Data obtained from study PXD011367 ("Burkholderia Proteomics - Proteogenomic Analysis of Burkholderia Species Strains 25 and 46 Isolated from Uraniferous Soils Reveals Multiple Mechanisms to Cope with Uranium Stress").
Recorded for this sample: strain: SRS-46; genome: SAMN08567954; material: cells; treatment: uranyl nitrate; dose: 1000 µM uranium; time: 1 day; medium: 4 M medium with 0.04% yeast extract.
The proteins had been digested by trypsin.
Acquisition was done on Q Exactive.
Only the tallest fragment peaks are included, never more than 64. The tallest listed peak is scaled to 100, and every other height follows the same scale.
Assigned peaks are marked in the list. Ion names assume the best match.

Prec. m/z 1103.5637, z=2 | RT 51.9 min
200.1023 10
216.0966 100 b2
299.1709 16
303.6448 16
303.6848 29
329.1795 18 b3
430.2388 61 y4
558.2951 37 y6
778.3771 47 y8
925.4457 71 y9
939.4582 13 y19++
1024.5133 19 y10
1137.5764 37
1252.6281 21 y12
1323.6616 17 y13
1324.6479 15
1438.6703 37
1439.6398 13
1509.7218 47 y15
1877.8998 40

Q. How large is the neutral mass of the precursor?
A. 2205.113 Da, i.e. (m/z − 1.00728) × 2.

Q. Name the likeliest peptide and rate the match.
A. SQLPASLADADLVFGYGAPTGR
Confidence: 0.99

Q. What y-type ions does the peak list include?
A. y4, y6, y8, y9, y10, y12, y13, y15 and y19.